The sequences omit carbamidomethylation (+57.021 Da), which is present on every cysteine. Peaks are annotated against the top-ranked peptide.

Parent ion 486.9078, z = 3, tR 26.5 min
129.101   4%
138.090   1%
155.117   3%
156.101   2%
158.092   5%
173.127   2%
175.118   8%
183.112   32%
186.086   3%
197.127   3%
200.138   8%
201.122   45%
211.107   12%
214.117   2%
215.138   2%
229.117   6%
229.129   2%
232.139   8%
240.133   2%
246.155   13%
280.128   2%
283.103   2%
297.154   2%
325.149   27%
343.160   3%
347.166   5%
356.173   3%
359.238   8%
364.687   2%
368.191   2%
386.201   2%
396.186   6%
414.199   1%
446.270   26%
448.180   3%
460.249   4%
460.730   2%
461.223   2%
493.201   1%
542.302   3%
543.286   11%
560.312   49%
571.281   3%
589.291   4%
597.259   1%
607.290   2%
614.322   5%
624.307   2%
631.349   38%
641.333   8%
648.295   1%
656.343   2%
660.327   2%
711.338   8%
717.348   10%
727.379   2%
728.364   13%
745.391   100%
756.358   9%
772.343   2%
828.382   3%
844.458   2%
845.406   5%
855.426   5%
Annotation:
175.12 → y1
232.14 → y2
347.17 → y3
460.25 → y4
589.29 → y5
660.33 → y6
717.35 → y7
845.41 → y8
158.09 → y1-NH3
571.28 → y5-H2O
828.38 → y8-NH3
414.20 → y8-H2O++
607.29 → y11-H2O++
211.11 → b2-NH3
200.14 → a2
Best match: NLEEKQGAEIDGR
Est. probability: 99%
Close rivals: none
Mods: none; Calculated mass: 1457.7110 Da; Mass error: -6.5 ppm; Intensity explained: 15%; Source protein: Nucleolin (Ncl, P09405); Position in protein: 447-459; Measured neutral mass: 1457.702 Da; Order taken from the database: N1-K5

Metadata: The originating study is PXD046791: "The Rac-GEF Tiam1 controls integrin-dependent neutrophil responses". The material is from Mus musculus. The proteins were cleaved with trypsin. Tandem mass spectra were obtained on Orbitrap Fusion Lumos by means of HCD fragmentation.